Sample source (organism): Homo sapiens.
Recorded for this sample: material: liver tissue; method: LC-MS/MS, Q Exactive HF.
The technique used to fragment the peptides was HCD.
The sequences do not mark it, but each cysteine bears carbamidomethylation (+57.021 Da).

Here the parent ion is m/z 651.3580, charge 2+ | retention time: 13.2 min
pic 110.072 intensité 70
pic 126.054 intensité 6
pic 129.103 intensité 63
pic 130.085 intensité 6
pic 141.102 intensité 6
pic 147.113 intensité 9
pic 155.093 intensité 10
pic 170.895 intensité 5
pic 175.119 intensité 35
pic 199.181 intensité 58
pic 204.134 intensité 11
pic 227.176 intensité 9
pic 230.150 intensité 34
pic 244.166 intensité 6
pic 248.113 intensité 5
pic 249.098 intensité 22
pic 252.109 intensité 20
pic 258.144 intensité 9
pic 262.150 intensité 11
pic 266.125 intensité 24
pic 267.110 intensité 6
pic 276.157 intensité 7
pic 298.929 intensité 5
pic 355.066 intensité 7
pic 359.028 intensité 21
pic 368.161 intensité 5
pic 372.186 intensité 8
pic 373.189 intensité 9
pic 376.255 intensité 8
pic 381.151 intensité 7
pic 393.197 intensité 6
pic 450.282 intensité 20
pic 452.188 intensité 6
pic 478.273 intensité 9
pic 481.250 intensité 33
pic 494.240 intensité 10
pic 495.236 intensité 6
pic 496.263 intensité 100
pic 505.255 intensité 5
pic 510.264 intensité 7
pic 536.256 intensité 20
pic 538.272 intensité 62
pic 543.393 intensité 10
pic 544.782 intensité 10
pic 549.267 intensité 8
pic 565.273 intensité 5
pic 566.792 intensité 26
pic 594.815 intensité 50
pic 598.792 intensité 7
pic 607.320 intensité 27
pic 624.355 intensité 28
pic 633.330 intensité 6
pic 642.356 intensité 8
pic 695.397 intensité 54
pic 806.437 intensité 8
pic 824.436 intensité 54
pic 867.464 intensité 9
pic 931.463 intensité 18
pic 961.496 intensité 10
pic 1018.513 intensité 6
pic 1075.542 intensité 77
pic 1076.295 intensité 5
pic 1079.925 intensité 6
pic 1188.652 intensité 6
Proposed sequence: IIGGHEAKPHSR (confidence 0.99)
Modified residues: none
Elemental formula: C56H92N20O16
Theoretical neutral mass: 1300.7000 Da
Explained intensity: 63%
Bond coverage: 10 of 11
Stretches of unproven order: P9-H10
Peak identities:
pic 110.072 intensité 70 (imm H)
pic 126.054 intensité 6 (unknown)
pic 129.103 intensité 63 (unknown)
pic 130.085 intensité 6 (unknown)
pic 141.102 intensité 6 (unknown)
pic 147.113 intensité 9 (unknown)
pic 155.093 intensité 10 (unknown)
pic 170.895 intensité 5 (unknown)
pic 175.119 intensité 35 (y1)
pic 199.181 intensité 58 (a2)
pic 204.134 intensité 11 (unknown)
pic 227.176 intensité 9 (b2)
pic 230.150 intensité 34 (unknown)
pic 244.166 intensité 6 (unknown)
pic 248.113 intensité 5 (unknown)
pic 249.098 intensité 22 (internal HE-H2O)
pic 252.109 intensité 20 (internal GGH)
pic 258.144 intensité 9 (unknown)
pic 262.150 intensité 11 (y2)
pic 266.125 intensité 24 (unknown)
pic 267.110 intensité 6 (internal HE)
pic 276.157 intensité 7 (unknown)
pic 298.929 intensité 5 (unknown)
pic 355.066 intensité 7 (unknown)
pic 359.028 intensité 21 (unknown)
pic 368.161 intensité 5 (unknown)
pic 372.186 intensité 8 (unknown)
pic 373.189 intensité 9 (unknown)
pic 376.255 intensité 8 (unknown)
pic 381.151 intensité 7 (internal GGHE)
pic 393.197 intensité 6 (unknown)
pic 450.282 intensité 20 (a5)
pic 452.188 intensité 6 (unknown)
pic 478.273 intensité 9 (b5)
pic 481.250 intensité 33 (y8++)
pic 494.240 intensité 10 (unknown)
pic 495.236 intensité 6 (unknown)
pic 496.263 intensité 100 (y4)
pic 505.255 intensité 5 (unknown)
pic 510.264 intensité 7 (unknown)
pic 536.256 intensité 20 (unknown)
pic 538.272 intensité 62 (y10++)
pic 543.393 intensité 10 (unknown)
pic 544.782 intensité 10 (unknown)
pic 549.267 intensité 8 (unknown)
pic 565.273 intensité 5 (unknown)
pic 566.792 intensité 26 (unknown)
pic 594.815 intensité 50 (y11++)
pic 598.792 intensité 7 (unknown)
pic 607.320 intensité 27 (b6)
pic 624.355 intensité 28 (y5)
pic 633.330 intensité 6 (unknown)
pic 642.356 intensité 8 (parent-H2O++)
pic 695.397 intensité 54 (y6)
pic 806.437 intensité 8 (unknown)
pic 824.436 intensité 54 (y7)
pic 867.464 intensité 9 (unknown)
pic 931.463 intensité 18 (unknown)
pic 961.496 intensité 10 (y8)
pic 1018.513 intensité 6 (y9)
pic 1075.542 intensité 77 (y10)
pic 1076.295 intensité 5 (unknown)
pic 1079.925 intensité 6 (unknown)
pic 1188.652 intensité 6 (unknown)